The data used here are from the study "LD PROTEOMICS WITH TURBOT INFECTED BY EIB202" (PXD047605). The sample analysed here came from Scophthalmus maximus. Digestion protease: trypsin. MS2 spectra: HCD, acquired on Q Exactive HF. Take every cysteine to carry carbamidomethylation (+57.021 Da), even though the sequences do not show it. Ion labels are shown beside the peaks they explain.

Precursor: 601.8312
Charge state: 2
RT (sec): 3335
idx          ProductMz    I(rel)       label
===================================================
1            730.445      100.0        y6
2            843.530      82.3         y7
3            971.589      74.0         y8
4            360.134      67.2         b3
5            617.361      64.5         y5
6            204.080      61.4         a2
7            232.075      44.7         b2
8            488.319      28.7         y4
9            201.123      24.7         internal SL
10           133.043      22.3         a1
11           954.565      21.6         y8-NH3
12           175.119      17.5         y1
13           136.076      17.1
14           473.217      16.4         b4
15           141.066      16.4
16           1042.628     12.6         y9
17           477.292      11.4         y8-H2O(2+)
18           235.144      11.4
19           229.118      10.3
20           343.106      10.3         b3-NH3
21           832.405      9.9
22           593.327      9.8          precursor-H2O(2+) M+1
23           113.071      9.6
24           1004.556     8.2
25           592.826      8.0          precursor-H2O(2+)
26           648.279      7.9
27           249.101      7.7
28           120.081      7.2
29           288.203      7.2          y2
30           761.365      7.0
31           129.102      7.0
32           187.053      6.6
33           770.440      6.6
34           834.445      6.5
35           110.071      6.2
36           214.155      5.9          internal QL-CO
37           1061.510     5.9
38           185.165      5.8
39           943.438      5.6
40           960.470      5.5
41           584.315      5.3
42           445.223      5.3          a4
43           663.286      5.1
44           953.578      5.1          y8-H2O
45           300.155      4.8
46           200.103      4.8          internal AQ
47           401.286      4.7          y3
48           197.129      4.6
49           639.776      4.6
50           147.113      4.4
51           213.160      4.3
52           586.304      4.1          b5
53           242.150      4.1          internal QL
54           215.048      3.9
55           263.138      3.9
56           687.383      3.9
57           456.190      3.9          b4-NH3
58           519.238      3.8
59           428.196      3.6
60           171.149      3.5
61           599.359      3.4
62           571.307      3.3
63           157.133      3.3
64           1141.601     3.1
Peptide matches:
1. CAQLLESLIR: very strong, 99%
Modified residues: only the fixed ones
Molecular formula: C51H91N15O16S
Calculated mass: 1201.6489 Da
Share of listed intensity explained: 75%
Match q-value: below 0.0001
Observed mass: 1201.648 Da
Order taken from the database: none
Probably co-isolated: DLAMSNLTQAIEDEQK/3 at m/z 602.62, with 147.113 (y1), 229.118 (b2), 300.155 (b3), 519.238 (y4), 648.279 (y5), 761.365 (y6), 832.405 (y7), 1061.510 (y9)